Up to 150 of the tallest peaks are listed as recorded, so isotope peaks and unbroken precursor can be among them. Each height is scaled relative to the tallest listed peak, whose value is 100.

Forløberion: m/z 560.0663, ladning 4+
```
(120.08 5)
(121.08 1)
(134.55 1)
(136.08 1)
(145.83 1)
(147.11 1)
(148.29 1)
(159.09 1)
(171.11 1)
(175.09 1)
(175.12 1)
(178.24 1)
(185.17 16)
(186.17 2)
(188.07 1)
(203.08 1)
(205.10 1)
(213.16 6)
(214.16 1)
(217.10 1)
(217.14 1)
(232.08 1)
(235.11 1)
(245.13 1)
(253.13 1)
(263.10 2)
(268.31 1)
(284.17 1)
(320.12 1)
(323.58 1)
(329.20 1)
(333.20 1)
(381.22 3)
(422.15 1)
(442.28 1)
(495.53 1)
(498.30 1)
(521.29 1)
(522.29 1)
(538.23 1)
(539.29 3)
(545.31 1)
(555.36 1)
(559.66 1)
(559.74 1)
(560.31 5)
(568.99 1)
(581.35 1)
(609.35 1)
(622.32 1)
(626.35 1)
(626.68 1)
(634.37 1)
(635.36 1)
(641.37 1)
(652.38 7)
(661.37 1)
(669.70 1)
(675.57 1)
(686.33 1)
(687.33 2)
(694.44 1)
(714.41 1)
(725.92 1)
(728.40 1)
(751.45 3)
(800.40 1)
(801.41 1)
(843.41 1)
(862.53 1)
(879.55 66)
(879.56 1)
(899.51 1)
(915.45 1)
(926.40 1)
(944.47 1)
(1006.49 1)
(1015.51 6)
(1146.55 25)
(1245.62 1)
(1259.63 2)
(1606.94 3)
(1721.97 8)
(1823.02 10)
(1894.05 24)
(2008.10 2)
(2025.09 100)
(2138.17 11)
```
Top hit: VIMATN(deam)RIETLDPALIRPGR
Estimated confidence: high, 85%
Formula: C97H169N29O29S; Theoretical neutral mass: 2236.2362 Da; Share of listed intensity explained: 73%; Cleavages seen: 10 of 19; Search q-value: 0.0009
Annotation:
int. MA-CO	175.09
y1	175.12
a2	185.17
a2 isotope	186.17
int. MA	203.08
b2	213.16
b2 isotope	214.16
int. IM-CO	217.14
int. IM	245.13
y3	329.20
y5-NH3	581.35
y6-NH3	694.44
y13++	725.92
y8-NH3	862.53
y8	879.55
y14	1606.94
y15	1721.97
y16	1823.02
y17	1894.05
y18	2025.09
y19	2138.17

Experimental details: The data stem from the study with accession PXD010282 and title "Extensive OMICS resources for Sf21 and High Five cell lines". Organisms in this study: Spodoptera frugiperda and Trichoplusia ni. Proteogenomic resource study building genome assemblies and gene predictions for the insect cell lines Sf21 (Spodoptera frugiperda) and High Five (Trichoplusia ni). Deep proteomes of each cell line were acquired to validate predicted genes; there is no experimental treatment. Recorded for this sample: strain: High Five; material: cells; extract: tryptic peptides, high pH reversed-phase prefractionated; method: MaxQuant Andromeda peak list, HCD FTMS. Proteins were proteolysed with trypsin. Fragment peaks have been charge-reduced to 1+ wherever their charge could be determined.